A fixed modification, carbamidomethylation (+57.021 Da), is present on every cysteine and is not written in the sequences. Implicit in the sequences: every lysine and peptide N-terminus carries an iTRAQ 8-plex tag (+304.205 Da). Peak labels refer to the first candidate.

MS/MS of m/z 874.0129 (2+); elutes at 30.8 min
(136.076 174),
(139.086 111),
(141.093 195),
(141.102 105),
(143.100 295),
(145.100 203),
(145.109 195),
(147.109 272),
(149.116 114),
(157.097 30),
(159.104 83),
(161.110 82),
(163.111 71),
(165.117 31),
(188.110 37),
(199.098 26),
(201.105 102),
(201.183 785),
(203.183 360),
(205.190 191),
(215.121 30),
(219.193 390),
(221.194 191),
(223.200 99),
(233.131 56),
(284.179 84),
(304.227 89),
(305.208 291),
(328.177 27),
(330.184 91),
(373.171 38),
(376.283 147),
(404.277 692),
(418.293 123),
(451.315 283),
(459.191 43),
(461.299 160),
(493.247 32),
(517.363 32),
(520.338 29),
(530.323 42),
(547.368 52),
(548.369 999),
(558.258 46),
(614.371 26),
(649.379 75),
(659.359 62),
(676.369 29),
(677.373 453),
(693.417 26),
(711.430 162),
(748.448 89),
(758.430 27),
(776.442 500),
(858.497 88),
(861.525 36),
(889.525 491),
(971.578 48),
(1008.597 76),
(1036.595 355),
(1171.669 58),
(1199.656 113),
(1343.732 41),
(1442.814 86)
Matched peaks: 136.076 Y immonium | 305.208 tag ion | 373.171 int. GSEV | 376.283 a1+ | 404.277 b1+ | 451.315 y1+ | 461.299 b2+ | 520.338 a3+ | 530.323 b3-H2O+ | 548.369 y2+ | 649.379 a4+ | 659.359 b4-H2O+ | 677.373 b4+ | 693.417 y3-H2O+ | 711.430 y3+ | 748.448 a5+ | 758.430 b5-H2O+ | 776.442 b5+ | 858.497 y4+ | 861.525 a6+ | 889.525 b6+ | 971.578 y5+ | 1008.597 a7+ | 1036.595 b7+ | 1199.656 b8+ | 1343.732 y9+
ID: VGSEVLFYPK - 99%
Modifications: only the fixed ones | Calculated mass: 1746.0177 Da | Cleavages seen: 8 of 9 | Taxon: Microcystis aeruginosa | Order not fixed by the main ion series: S3-E4

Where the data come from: Origin (species): Microcystis aeruginosa. Sample conditions: strain: FACHB-905; material: cells; medium: BG-11 with varied phosphorus; time: 7 days; mixed conditions: phosphorus 5.4 mg/L (2 replicates), 0.054 mg/L (3 replicates), 0 mg/L (3 replicates); fraction: SCX fraction 5. Protein cleavage by trypsin. Data were collected with HCD fragmentation on Q Exactive HF.